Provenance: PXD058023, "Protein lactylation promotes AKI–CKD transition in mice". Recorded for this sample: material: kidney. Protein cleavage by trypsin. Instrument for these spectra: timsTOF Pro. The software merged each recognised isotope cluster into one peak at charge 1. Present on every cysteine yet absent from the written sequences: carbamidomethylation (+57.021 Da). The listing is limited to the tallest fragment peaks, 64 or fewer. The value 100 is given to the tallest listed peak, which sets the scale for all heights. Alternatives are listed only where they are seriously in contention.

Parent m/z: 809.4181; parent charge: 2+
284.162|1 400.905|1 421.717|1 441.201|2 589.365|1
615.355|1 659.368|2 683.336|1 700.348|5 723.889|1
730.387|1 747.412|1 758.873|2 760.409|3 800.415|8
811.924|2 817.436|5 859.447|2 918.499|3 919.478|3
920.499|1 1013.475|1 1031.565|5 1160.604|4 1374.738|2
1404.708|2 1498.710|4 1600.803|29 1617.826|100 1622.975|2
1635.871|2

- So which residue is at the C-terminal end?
  The residue is arginine (R).

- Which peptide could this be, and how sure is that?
  QDTIEITGTFK(lac)HR
P(correct): 90%

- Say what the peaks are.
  [(441.201, "b4-17"), (659.368, "y4"), (700.348, "b6"), (760.409, "y5"), (800.415, "p-18(2+)"), (817.436, "y6"), (1031.565, "y8"), (1160.604, "y9"), (1374.738, "y11"), (1617.826, "p")]

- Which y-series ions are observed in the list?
  y4, y5, y6, y8, y9 and y11.

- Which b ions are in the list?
  b6.